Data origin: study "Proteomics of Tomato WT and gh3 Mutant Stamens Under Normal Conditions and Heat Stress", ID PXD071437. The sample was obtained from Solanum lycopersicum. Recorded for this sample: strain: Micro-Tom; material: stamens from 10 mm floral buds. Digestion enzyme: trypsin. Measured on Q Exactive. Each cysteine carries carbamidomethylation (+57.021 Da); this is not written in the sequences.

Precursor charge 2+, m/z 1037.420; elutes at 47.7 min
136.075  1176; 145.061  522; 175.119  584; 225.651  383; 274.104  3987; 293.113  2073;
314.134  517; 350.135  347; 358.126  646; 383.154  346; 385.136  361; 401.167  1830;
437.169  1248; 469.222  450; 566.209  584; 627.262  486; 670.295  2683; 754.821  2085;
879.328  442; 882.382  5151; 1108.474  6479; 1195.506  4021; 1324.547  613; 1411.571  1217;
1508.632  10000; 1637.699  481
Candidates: {"SGEYEPSESPEPDSNYMR": "99%"}
PTMs: none
Matched intensity: 95%
Cleavages seen: 12 of 17
Protein: Phospholipase D alpha 1 (PLDa1, Q9SDZ6)
Residues: 631-648
Taxon: Solanum lycopersicum
Labelled peaks:
mz,ion
136.075,imm(Y)
145.061,b2
175.119,y1
274.104,b3
293.113,int. EY
314.134,int. EPS
350.135,int. GEY
401.167,int. PSES
437.169,b4
469.222,y3
566.209,b5
627.262,int. PSESPE
670.295,y5
754.821,y13^2
879.328,b8
882.382,y7
1108.474,y9
1195.506,y10
1324.547,y11
1411.571,y12
1508.632,y13